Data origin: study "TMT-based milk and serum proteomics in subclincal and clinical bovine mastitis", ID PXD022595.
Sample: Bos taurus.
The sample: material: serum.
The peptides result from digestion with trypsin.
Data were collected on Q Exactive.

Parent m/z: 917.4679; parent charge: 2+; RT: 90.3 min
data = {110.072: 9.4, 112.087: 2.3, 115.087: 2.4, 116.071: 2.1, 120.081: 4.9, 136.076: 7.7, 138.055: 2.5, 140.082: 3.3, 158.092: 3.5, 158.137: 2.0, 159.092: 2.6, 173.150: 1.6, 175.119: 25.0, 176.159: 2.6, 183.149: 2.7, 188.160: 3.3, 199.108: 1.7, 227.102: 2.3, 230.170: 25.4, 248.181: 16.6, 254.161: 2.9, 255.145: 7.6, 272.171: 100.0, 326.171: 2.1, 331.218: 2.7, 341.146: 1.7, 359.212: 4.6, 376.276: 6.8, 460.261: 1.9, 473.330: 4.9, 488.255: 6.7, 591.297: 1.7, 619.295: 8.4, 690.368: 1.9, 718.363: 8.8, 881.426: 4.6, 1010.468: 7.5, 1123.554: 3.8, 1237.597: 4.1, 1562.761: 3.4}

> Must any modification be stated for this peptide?
Yep: a TMT 6/10/11-plex tag on the N-terminus.

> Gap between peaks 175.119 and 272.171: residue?
Here the gap is 97.052, a match for proline (P) with its residue mass of 97.053.

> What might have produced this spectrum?
[+229.1629]-EEMVYELNPLDPR (secure)

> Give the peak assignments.
272.171: y2
230.170: intact tag
175.119: y1
718.363: b4
619.295: b3
136.076: Imm-Y
255.145: y2-NH3
1010.468: b6
488.255: b2
881.426: b5
359.212: b1
1237.597: b8
1123.554: b7
158.092: y1-NH3
1562.761: b11
254.161: y2-H2O
331.218: a1
112.087: Imm-R-NH3
326.171: internal PLD
690.368: a4
460.261: a2
591.297: a3